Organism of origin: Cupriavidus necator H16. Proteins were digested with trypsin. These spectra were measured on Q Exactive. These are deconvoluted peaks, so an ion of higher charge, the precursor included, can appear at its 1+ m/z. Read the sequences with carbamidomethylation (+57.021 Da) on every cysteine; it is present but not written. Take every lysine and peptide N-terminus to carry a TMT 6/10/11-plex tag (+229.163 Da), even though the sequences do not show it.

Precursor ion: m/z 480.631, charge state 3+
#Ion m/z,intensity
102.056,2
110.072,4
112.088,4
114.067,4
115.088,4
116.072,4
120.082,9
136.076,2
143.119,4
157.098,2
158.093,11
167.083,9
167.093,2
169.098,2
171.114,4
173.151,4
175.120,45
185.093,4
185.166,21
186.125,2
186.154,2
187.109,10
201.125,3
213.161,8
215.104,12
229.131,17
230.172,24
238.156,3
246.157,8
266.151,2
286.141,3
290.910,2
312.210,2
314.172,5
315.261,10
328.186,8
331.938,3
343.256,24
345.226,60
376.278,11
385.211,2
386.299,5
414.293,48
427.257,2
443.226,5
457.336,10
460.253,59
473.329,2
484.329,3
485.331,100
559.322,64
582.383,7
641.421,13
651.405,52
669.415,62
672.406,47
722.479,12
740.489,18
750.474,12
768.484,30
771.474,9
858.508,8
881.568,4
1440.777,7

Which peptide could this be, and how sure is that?
LAAPSVLVDVAR (prob. 0.99)

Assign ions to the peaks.
112.088	immonium R-NH3
143.119	internal VA-CO
157.098	internal PS-CO
158.093	y1-NH3
167.083	internal PS-H2O
169.098	internal AP
171.114	internal VA
175.120	y1
185.093	internal PS
185.166	internal VL-CO
187.109	internal SV
213.161	internal VL
215.104	internal VD
229.131	y2-NH3
230.172	cleaved tag
246.157	y2
286.141	internal DVA
314.172	internal VDV
315.261	a1
328.186	internal LVD
343.256	b1
345.226	y3
385.211	internal VDVA
386.299	a2
414.293	b2
427.257	internal VLVD
443.226	y4-NH3
457.336	a3
460.253	y4
485.331	b3
559.322	y5
582.383	b4
641.421	a5
651.405	b5-H2O
669.415	b5
672.406	y6
740.489	a6
750.474	b6-H2O
768.484	b6
771.474	y7
858.508	y8
881.568	b7